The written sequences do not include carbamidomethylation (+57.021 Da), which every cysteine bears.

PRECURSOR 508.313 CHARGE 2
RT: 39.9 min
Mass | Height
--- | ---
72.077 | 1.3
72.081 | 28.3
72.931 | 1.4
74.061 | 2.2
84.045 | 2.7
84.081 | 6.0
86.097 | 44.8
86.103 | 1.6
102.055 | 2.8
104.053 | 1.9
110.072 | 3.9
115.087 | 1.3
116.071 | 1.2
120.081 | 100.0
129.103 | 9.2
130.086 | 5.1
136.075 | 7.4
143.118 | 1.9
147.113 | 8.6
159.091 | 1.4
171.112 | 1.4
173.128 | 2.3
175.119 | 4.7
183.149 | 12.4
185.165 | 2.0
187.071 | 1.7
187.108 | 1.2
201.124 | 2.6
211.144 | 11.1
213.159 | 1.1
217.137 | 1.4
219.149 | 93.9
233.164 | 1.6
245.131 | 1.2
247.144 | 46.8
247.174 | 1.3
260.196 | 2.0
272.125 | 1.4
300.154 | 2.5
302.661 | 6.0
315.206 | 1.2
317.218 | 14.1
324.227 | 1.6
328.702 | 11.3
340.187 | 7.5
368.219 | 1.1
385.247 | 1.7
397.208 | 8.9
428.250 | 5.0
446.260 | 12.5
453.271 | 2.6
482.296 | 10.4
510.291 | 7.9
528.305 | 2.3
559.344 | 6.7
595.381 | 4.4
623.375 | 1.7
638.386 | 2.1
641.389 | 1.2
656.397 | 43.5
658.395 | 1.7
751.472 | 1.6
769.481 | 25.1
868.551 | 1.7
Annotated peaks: y1 +K at 147.113 | y2 +L at 260.196 | y3 +G at 317.218 | y4 +E at 446.260 | y5 +L at 559.344 | y6 +P at 656.397 | y6(2+) at 328.702 | y7 +L at 769.481 | y7(2+) at 385.247 | y8 +V at 868.551 | b2 +FV at 247.144 | y1-H2O at 129.103 | y1-NH3 at 130.086 | y4-H2O at 428.250 | y6-H2O at 638.386 | y7-H2O at 751.472 | a2 at 219.149 | int. GL-CO at 143.118 | int. GL at 171.112 | int. LP-CO at 183.149 | int. VL-CO at 185.165 | int. EG at 187.071 | int. LP at 211.144 | int. VL at 213.159 | int. LEG at 300.154 | int. LPL at 324.227 | int. PLE at 340.187 | int. PLEG at 397.208 | int. LPLE at 453.271 | int. PLEGL at 510.291 | V immonium at 72.081 | E-H2O immonium at 84.045 | K-NH3 immonium at 84.081 | L/I immonium at 86.097 | E immonium at 102.055 | F immonium at 120.081
Candidate sequences:
- FVLPLEGLK: very high
PTMs: none
Elemental formula: C50H82N10O12
Calculated mass: 1014.6114 Da
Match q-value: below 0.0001
Protein: dynamin GTPase (EmuJ_000105900, A0A087VYT3)
Organism: Echinococcus multilocularis

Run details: Sample from Echinococcus multilocularis. Recorded for this sample: material: metacestode vesicle tissue; method: nanoLC C18, Q Exactive, data-dependent label-free. The digestion used trypsin. Note that fragmentation was by HCD.